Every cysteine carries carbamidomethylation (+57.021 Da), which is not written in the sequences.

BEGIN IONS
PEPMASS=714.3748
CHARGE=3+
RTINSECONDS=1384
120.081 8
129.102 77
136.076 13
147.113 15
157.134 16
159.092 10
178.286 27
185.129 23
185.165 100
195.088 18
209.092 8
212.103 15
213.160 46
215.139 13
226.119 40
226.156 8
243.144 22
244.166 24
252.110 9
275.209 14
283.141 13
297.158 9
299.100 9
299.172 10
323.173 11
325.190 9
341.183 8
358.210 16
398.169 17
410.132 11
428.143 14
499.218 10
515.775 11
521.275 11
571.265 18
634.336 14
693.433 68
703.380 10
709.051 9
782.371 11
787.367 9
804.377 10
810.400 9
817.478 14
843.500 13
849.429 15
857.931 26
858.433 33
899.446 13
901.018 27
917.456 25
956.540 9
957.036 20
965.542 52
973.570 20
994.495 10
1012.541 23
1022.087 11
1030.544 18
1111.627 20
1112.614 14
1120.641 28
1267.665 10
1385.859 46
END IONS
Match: IANKPNADTSVLLN[-17.0265]WYNPK
Certainty: 0.70
Not ruled out: none in contention
Fragment ions: 129.10 -> y1-H2O, 136.08 -> immonium Y, 147.11 -> y1, 157.13 -> a2, 159.09 -> immonium W, 185.13 -> b2, 226.16 -> y2-H2O, 244.17 -> y2, 283.14 -> int. PNA, 299.17 -> b3, 341.18 -> y3-NH3, 358.21 -> y3, 398.17 -> int. PNAD, 499.22 -> int. PNADT, 515.78 -> y8^2+, 521.28 -> y4, 804.38 -> y6, 857.93 -> y15^2+, 858.43 -> y15^2+ iso1, 917.46 -> y7, 994.50 -> b10-H2O, 1030.54 -> y8

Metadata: This sample is of Mus musculus origin. Protein cleavage by trypsin. Measured on LTQ Orbitrap Elite (HCD).